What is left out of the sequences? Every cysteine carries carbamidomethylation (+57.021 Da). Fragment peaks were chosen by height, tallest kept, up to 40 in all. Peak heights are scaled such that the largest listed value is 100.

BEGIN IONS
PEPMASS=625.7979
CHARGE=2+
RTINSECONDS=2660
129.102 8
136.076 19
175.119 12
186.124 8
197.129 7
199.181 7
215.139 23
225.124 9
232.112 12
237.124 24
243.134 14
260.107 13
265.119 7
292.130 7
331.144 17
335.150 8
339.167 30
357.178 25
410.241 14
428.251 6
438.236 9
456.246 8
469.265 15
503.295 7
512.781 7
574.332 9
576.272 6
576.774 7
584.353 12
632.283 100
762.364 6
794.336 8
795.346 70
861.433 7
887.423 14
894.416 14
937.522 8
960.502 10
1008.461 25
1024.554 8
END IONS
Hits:
1. ELNVYPAECR 0.99
Mods: only the fixed ones
Calculated monoisotopic mass: 1249.5761 Da
Matched intensity: 60%
Backbone bonds with an ion: 6 of 9
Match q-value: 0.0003
Protein's organism: Cricetulus griseus
Measured neutral mass: 1249.581 Da
Order not shown by the fragments: E1-L2, P6-E8
Matched peaks:
- Y immonium, 136.076
- y1, 175.119
- a2, 215.139
- b2-H2O, 225.124
- b2, 243.134
- y2, 335.150
- b3-H2O, 339.167
- b3, 357.178
- a4, 428.251
- b4-H2O, 438.236
- b4, 456.246
- y5, 632.283
- y6, 795.346
- y7, 894.416
- y8, 1008.461

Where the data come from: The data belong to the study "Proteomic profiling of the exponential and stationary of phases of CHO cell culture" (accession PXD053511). The sample is from Cricetulus griseus. Sample details: strain: CHO-K1GS (non-antibody producing); material: cell pellet; medium: CD FortiCHO with 4 mM L-glutamine; treatment: cycloheximide before harvest; dose: 100 µg/ml for 5 min; time: 96 h (exponential phase). Proteolytic enzyme: trypsin. Instrument = Orbitrap Eclipse; fragmentation = HCD.